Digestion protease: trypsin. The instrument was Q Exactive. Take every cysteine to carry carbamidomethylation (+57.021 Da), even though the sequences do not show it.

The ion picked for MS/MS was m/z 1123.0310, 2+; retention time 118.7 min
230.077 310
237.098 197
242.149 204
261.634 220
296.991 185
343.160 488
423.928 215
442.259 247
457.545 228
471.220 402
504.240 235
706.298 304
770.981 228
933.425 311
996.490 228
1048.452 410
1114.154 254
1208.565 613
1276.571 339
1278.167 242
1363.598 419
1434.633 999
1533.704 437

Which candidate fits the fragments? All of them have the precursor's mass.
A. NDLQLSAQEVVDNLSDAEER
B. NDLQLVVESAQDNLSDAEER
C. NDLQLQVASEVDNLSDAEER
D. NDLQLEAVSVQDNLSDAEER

NDLQLQVASEVDNLSDAEER, labeled C. Ion matches (b and y): 7 for A, 7 for B, 11 for C and 7 for D.

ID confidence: 99%
Interpreted peaks:
- 230.077: b2
- 242.149: internal LQ
- 343.160: b3
- 471.220: b4
- 504.240: y4
- 706.298: y6
- 933.425: y8
- 1048.452: y9
- 1276.571: y11
- 1363.598: y12
- 1434.633: y13
- 1533.704: y14